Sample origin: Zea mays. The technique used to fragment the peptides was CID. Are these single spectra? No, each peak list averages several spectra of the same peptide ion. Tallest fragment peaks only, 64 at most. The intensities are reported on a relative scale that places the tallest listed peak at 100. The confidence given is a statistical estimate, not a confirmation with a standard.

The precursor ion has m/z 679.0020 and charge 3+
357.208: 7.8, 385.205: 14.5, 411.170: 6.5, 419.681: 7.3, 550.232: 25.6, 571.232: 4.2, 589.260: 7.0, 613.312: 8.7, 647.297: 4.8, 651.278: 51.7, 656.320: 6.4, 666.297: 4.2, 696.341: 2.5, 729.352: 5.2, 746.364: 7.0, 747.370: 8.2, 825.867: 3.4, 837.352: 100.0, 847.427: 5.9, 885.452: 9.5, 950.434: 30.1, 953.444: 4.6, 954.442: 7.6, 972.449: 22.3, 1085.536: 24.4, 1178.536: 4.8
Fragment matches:
550.232,y(4)
651.278,y(5)
837.352,y(6)
950.434,y(7)
385.205,b(4)
613.312,b(6)
972.449,b(10)
1085.536,b(11)
696.341,b(7)-H2O
954.442,b(10)-H2O
357.208,a(4)
Ranking: {"AEAIIDTGSNLIWTQC(+57.02)SR": 0.90}
PTMs: carbamidomethylation on C16; Molecular formula: C86H139N25O30S; Calculated monoisotopic mass: 2033.9840 Da; Matched intensity: 77%; Residues whose order the peaks leave open: A1-I4, I5-D6, T7-N10, Q15-R18